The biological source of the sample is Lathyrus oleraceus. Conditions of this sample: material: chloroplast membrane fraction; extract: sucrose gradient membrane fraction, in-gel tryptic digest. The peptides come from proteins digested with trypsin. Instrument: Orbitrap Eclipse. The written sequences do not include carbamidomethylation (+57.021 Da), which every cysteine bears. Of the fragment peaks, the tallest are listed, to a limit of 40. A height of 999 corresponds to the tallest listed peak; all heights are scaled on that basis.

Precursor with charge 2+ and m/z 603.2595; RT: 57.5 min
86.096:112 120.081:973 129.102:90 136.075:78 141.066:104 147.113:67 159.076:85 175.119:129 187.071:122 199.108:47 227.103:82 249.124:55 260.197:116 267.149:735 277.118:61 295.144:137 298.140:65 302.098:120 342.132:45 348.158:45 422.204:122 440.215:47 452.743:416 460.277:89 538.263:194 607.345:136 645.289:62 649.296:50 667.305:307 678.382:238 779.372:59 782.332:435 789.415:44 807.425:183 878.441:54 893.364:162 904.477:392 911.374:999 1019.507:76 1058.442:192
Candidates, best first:
#1 FFEDESFER - 0.99
Chemical formula: C55H72N12O19; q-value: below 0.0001; From protein: Ribosome-binding factor A (KIW84_050104, A0A9D4WGJ5); Protein's organism: Pisum sativum; Precursor neutral mass: 1204.504 Da
What each peak is:
mz,ion
175.12,y1
538.26,y4
667.31,y5
782.33,y6
911.37,y7
1058.44,y8
295.14,b2
649.30,y5-H2O
893.36,y7-H2O
267.15,a2
249.12,internal FE-CO
277.12,internal FE
120.08,immonium F